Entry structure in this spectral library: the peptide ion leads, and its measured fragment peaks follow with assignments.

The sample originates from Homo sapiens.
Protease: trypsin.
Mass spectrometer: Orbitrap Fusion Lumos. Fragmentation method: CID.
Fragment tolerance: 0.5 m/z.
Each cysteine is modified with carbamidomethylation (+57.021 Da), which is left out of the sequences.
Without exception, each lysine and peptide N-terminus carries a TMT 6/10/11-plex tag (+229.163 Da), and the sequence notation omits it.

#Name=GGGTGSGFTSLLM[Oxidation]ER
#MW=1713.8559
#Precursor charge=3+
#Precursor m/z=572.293
* 304.25 / 15 <y2>
* 343.22 / 14 <b7-H2O++>
* 376.28 / 21
* 404.10 / 16
* 425.79 / 19 <b8++>
* 433.23 / 20 <y7++ or y3-H2O>
* 447.16 / 11
* 451.22 / 52 <y3>
* 467.38 / 23 <b9-H2O++>
* 476.26 / 57 <b9++>
* 486.21 / 75
* 501.73 / 59
* 510.78 / 59 <b10-H2O++>
* 522.37 / 15
* 529.25 / 100
* 540.26 / 20
* 544.66 / 14
* 548.32 / 12
* 550.75 / 24
* 551.85 / 14
* 554.34 / 16
* 555.80 / 26
* 557.50 / 12
* 558.29 / 62
* 560.40 / 69
* 563.41 / 12
* 564.30 / 87 <y4>
* 566.25 / 65 <parent-H2O+++>
* 604.36 / 26
* 632.91 / 60 <b12++>
* 677.39 / 23 <y5>
* 703.37 / 22 <b7>
* 706.47 / 24
* 764.43 / 37 <y6>
* 770.86 / 10 <b14++>
* 778.79 / 14
* 779.72 / 17
* 850.45 / 16 <b8>
* 865.36 / 22 <y7>
* 1020.50 / 13 <b10-H2O>
//
Confidence: almost certain